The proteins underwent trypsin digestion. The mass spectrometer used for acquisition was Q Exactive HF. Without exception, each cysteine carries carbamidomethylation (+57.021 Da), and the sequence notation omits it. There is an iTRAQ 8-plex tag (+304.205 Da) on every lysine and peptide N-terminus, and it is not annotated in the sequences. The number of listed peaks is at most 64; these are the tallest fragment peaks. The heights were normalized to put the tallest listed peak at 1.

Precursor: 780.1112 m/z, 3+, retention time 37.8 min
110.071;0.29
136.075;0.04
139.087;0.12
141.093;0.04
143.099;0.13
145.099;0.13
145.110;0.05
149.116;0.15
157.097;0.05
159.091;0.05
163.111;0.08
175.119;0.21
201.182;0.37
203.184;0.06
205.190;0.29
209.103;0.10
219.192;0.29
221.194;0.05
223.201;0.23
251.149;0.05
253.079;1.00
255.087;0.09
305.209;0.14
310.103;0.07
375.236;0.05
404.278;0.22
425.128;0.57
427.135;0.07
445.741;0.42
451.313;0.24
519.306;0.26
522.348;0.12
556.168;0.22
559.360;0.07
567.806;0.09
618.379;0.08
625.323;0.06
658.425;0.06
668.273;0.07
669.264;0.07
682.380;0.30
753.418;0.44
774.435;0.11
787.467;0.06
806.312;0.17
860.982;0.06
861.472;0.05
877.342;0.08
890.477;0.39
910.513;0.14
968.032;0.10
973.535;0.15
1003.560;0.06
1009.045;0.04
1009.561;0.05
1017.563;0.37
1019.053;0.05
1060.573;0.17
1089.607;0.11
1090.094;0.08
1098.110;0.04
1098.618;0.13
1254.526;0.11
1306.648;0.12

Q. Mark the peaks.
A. 175.119 y1 | 375.236 y3 | 404.278 b1 | 519.306 b2 | 559.360 y5 | 618.379 b3 | 658.425 y6 | 774.435 parent-NH3+++ | 787.467 y7 | 860.982 y13++ | 890.477 b11++ | 910.513 y14++ | 968.032 y15++ | 973.535 y9

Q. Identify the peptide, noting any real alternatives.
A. VDVSNNKGEEVLATVR
Confidence in the match: 0.99

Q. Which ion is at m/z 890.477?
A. It is b11++ at m/z 890.477: the first 11 residues (VDVSNNKGEEV), charge 2+.

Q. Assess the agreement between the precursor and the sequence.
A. m/z (calc) = 780.1111; error = +0.2 ppm.

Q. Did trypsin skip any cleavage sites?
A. After K7; 1 in total.

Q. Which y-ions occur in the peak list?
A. y1, y3, y5, y6, y7, y9, y13, y14 and y15.